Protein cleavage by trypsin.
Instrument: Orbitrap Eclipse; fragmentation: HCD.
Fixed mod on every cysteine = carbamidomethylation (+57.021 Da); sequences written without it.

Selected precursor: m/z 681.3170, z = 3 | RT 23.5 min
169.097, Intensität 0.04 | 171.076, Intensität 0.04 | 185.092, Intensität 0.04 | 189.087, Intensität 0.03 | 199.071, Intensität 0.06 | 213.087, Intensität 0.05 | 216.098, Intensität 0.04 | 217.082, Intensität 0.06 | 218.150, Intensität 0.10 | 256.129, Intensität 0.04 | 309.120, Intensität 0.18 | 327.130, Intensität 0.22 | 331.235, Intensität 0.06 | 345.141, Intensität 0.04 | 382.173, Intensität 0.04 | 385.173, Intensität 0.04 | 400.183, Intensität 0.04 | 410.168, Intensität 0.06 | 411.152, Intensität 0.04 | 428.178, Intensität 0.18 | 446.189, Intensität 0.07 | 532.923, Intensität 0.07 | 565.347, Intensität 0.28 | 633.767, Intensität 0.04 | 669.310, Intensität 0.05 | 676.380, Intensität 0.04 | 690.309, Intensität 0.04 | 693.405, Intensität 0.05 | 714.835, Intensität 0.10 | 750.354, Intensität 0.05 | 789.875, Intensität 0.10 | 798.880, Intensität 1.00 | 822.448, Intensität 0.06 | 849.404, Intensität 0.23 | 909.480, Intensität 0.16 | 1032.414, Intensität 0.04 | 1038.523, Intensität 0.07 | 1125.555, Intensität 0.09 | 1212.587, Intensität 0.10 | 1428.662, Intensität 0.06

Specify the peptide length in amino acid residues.
A total of 19 residues.

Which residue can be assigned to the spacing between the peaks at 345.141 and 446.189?
The spacing of 101.048 matches threonine (T), whose residue mass is 101.048.

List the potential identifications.
* ESQTPASESSESEQPHIAK (0.99)

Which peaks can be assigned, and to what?
218.150 y2, 331.235 y3, 565.347 y5, 693.405 y6, 822.448 y7, 909.480 y8, 1038.523 y9, 1125.555 y10, 1212.587 y11, 1428.662 y13, 714.835 y13^2, 750.354 y14^2, 798.880 y15^2, 849.404 y16^2, 217.082 b2, 345.141 b3, 446.189 b4, 676.380 y6-NH3, 789.875 y15-H2O^2, 199.071 b2-H2O, 327.130 b3-H2O, 428.178 b4-H2O, 189.087 a2, 169.097 PA internal, 216.098 SQ internal, 256.129 PAS internal, 385.173 PASE internal

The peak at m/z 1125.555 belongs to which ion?
m/z 1125.555 corresponds to y10, i.e. the last 10 residues (SESEQPHIAK), charge 1+.

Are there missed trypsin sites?
Missed sites: 0.

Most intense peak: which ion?
That peak, m/z 798.880, is y15^2: the last 15 residues (PASESSESEQPHIAK), charge 2+.

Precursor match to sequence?
Theoretical m/z = 681.3151, thus error = +2.7 ppm.